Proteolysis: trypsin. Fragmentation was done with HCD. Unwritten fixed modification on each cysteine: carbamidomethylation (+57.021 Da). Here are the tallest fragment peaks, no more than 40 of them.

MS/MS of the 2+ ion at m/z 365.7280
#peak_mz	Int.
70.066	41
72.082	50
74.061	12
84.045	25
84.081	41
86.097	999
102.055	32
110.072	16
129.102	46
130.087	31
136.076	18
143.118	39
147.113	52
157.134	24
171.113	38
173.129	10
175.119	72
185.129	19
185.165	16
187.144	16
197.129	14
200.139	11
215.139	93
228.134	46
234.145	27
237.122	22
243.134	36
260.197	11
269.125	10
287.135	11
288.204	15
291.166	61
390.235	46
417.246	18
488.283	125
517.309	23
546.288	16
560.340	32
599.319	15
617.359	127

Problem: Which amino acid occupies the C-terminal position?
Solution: K = lysine.

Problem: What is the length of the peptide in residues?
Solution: 8 amino acid residues.

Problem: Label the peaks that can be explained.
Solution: immonium V at 72.08; immonium K-NH3 at 84.08; immonium L/I at 86.10; y1-H2O at 129.10; y1-NH3 at 130.09; a2 at 143.12; y1 at 147.11; b2 at 171.11; a3 at 200.14; b3 at 228.13; y2 at 234.15; y3 at 291.17; y4 at 390.24; y6 at 560.34; y7 at 617.36

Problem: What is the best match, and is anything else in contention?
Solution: LGGIVGSK 99%

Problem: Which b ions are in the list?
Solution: b2 and b3.

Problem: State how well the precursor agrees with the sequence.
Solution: The calculated m/z equals 365.7265; accordingly, the error equals +4.0 ppm.

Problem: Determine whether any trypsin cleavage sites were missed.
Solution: Zero missed sites.